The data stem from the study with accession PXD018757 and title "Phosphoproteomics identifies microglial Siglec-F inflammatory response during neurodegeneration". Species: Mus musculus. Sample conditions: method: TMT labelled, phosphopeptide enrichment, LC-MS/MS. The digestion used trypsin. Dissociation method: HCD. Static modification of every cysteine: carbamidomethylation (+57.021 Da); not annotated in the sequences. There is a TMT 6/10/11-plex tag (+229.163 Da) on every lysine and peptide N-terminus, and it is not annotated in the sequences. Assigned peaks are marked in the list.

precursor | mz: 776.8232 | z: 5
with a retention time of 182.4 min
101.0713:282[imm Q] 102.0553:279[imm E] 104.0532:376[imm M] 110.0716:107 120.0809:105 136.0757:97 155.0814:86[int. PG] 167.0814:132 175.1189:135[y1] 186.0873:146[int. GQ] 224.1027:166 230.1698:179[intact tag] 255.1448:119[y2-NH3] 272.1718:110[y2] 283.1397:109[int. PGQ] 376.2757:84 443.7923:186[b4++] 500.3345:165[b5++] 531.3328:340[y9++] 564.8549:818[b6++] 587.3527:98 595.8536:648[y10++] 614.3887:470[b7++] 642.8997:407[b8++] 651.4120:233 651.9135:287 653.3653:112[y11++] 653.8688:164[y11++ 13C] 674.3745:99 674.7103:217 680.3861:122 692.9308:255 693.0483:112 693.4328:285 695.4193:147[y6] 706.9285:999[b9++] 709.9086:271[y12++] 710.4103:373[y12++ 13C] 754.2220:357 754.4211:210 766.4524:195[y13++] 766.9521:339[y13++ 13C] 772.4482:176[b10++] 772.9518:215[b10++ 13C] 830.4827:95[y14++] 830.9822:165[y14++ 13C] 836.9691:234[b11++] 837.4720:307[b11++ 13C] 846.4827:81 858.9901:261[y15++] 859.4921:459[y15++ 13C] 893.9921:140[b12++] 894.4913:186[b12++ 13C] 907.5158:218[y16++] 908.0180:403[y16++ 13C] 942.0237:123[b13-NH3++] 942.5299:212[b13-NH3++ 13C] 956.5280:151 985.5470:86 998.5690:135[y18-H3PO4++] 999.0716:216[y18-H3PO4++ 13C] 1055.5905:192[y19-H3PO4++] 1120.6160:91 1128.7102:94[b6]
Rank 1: KIGELEVGQMENIS(+79.97)PGQIIDEPIRPVNIPR (prob. 0.99)
Molecular formula: C162[13C]8H286N43[15N]2O53PS; Monoisotopic mass: 3879.0735 Da; Error: +1.6 ppm; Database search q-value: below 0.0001; Order not fixed by the main ion series: K1-E4, I13-S14, P22-R24, P25-I28